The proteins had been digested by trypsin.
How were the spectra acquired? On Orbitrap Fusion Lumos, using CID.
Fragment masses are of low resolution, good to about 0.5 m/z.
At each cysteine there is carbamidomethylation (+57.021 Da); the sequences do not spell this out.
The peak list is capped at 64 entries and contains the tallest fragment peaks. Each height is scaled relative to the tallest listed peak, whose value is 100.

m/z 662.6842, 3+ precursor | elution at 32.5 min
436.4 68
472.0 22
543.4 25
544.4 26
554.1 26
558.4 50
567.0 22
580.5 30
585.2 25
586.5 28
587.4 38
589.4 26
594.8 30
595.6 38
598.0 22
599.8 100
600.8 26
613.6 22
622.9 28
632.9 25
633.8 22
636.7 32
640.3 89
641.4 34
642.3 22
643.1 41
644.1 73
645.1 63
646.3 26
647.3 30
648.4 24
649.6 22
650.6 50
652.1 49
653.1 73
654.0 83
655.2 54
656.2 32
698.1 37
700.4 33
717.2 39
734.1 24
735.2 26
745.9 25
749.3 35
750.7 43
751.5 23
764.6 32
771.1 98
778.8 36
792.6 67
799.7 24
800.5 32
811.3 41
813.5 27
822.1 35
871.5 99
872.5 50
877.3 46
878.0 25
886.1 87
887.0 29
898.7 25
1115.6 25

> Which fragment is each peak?
y6: 871.5
y7^2: 472.0
y10^2: 644.1
y12^2: 764.6
y13^2: 822.1
y14^2: 886.1
b10: 1115.6
b10^2: 558.4
b11-H2O^2: 598.0
b5 or y9^2: 587.4
b6 or y11^2: 700.4
b7 or b14^2: 813.5
y6+i: 872.5

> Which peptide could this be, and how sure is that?
1. SKQDKILACAPLYHWR | high

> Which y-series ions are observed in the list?
y6, y7, y10, y12, y13 and y14.